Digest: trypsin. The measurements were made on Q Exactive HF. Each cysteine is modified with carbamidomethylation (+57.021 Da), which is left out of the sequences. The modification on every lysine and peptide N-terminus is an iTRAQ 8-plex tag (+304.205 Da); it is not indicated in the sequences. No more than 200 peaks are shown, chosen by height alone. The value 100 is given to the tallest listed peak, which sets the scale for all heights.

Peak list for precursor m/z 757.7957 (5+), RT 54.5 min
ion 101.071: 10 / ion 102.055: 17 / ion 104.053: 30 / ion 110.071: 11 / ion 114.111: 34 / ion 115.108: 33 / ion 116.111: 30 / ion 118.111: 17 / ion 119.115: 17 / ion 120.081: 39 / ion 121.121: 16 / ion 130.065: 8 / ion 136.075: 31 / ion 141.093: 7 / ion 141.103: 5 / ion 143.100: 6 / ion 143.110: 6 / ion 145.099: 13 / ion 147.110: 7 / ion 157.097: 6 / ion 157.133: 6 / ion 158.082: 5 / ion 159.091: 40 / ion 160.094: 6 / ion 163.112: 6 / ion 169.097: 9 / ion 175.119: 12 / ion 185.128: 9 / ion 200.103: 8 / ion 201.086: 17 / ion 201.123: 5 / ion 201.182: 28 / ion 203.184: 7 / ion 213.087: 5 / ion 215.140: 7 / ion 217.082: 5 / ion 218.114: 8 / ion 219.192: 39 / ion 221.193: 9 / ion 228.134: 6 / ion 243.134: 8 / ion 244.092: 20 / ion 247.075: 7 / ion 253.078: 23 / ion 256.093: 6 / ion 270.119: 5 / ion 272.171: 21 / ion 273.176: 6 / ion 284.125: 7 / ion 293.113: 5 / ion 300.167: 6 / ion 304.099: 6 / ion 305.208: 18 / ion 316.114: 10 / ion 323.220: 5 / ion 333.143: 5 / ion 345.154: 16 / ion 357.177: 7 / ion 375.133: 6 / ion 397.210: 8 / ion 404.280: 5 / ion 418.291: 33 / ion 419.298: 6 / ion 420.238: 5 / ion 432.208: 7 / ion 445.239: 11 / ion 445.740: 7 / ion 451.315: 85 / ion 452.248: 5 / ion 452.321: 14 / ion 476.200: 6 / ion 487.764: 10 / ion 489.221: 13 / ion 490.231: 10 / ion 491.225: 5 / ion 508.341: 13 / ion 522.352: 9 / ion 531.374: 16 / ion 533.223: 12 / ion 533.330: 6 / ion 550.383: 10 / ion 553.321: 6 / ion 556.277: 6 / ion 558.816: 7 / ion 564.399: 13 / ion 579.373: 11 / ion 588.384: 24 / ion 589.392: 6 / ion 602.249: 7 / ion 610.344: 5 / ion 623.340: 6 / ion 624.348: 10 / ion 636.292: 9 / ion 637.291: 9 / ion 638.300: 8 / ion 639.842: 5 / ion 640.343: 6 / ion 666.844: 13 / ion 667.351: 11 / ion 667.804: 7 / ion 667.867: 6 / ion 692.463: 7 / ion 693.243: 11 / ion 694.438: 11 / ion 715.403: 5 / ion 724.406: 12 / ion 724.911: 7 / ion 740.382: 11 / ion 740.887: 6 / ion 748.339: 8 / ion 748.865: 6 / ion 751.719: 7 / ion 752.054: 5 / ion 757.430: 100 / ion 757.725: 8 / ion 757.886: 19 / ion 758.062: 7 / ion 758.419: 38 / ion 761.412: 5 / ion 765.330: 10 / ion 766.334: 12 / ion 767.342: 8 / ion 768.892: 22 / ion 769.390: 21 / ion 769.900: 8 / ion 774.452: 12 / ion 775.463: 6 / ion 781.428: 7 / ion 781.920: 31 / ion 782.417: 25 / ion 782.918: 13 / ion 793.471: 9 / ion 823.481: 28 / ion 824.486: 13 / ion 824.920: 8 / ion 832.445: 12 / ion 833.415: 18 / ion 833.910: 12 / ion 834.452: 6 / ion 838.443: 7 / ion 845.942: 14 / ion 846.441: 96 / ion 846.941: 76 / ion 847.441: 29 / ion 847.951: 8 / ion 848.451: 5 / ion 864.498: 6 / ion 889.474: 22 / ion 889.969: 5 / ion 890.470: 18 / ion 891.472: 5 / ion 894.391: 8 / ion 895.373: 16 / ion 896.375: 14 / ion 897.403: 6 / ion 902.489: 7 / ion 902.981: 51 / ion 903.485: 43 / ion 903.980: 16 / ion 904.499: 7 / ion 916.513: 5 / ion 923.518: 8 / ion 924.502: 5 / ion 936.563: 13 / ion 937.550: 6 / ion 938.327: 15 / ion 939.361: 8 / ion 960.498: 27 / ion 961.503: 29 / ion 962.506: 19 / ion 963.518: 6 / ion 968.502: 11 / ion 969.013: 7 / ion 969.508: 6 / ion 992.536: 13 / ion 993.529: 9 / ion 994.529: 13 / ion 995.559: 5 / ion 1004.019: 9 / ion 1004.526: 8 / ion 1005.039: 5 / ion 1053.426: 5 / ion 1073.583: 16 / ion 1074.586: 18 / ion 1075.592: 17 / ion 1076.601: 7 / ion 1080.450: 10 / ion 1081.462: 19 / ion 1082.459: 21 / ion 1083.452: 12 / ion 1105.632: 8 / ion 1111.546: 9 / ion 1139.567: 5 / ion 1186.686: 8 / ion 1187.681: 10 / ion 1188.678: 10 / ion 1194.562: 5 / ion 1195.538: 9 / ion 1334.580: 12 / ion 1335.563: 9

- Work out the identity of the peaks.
  451.315 y1 +K, 588.384 y2 +H, 774.452 y3 +W, 889.474 y4 +D, 445.239 y4 2+, 558.816 y6 2+ +NI, 623.340 y7 2+ +E, 666.844 y8 2+ +S, 740.382 y9 2+ +F, 768.892 y10 2+ +G, 833.415 y11 2+ +E, 624.348 b5 2+, 667.867 b6 2+ +S, 724.406 b7 2+ +L, 781.920 b8 2+ +D, 846.441 b9 2+ +E, 902.981 b10 2+ +L, 968.502 b11 2+ +M, 1004.019 b12 2+ +A, 715.403 b7-H2O 2+, 357.177 internal ENI, 102.055 imm(E), 104.053 imm(M), 110.071 imm(H), 136.075 imm(Y), 159.091 imm(W), 114.111 reporter ion, 115.108 reporter ion, 116.111 reporter ion, 118.111 reporter ion, 119.115 reporter ion, 121.121 reporter ion, 160.094 imm(W) iso1, 445.740 y4 2+ iso1, 452.321 y1 iso1, 589.392 y2 iso1, 667.351 y8 2+ iso1, 724.911 b7 2+ iso1, 740.887 y9 2+ iso1, 769.390 y10 2+ iso1, 782.417 b8 2+ iso1, 782.918 b8 2+ iso2, 833.910 y11 2+ iso1, 846.941 b9 2+ iso1, 847.441 b9 2+ iso2, 890.470 y4 iso1, 891.472 y4 iso2, 903.485 b10 2+ iso1, 903.980 b10 2+ iso2, 1004.526 b12 2+ iso1

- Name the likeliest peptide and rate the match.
  KYDTMSLDELMALEGFSENIDWHK (0.99)